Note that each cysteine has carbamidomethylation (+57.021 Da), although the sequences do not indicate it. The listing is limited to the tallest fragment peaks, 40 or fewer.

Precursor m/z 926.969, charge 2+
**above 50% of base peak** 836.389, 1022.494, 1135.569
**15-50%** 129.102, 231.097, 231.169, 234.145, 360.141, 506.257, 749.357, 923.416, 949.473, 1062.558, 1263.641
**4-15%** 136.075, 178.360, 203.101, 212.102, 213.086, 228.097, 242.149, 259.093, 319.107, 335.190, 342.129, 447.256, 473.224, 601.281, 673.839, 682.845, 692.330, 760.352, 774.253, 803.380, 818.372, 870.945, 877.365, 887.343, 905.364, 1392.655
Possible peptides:
* KQGGSQSSYVLQTEELV [0.90]
PTMs: none | Elemental formula: C79H129N21O30 | Bonds covered: 7 of 16 | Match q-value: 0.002 | Protein match: Semenogelin-1 (SEMG1, P04279) | Residues: 186-202 | Organism: Homo sapiens | Neutral mass: 1851.923 Da | Peptide ends: one end was not made by the enzyme | Order taken from the database: K1-S8, L16-V17
Identified fragments: 136.075: Imm-Y; 231.169: y2; 342.129: TEE-H2O internal; 360.141: TEE internal; 473.224: TEEL internal; 673.839: b13-H2O++; 682.845: b13++; 760.352: b8; 803.380: b15-NH3++; 923.416: b9; 1022.494: b10; 1135.569: b11; 1263.641: b12

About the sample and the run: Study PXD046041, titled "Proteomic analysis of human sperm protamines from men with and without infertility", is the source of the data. The biological material was derived from Homo sapiens. Conditions of this sample: material: sperm; extract: acid-extracted protamines, gel bands of protamine 1 and 2. Protease for the digest: trypsin. Run on Orbitrap Fusion Lumos.